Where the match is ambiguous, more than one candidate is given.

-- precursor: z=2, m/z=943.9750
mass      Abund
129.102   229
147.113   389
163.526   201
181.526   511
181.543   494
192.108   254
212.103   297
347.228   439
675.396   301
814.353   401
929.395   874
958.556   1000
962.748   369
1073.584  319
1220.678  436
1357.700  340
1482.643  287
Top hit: VGVNC[Carbamidomethyl]HFDPSVSLQTVK
Est. probability: 0.90
Modifications: carbamidomethylation on C5 | Molecular formula: C82H131N23O26S | Precursor mass error: -0.1 ppm | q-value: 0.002 | Organism: Mus musculus | Neutral mass: 1885.935 Da | Order taken from the database: V1-C5, H6-F7, P9-V11, S12-Q14, T15-V16
Fragment assignments:
m/z 147.113: y1 +K
m/z 347.228: y3 +TV
m/z 675.396: y6 +SLQ
m/z 958.556: y9 +PSV
m/z 1073.584: y10 +D
m/z 1357.700: y12 +HF
m/z 814.353: b7
m/z 929.395: b8 +D
m/z 129.102: a2

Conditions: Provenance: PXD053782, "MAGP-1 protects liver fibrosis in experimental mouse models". Species: Mus musculus. The sample: material: liver extracellular matrix scaffold; genotype: wild type (Mfap2+/+ littermate); treatment: carbon tetrachloride (CCl4) injection; time: 8 weeks of CCl4; extract: decellularized insoluble matrix, in-solution digest. Proteolytic enzyme: trypsin. The mass spectrometer used was LTQ Orbitrap Elite, with HCD as the fragmentation method.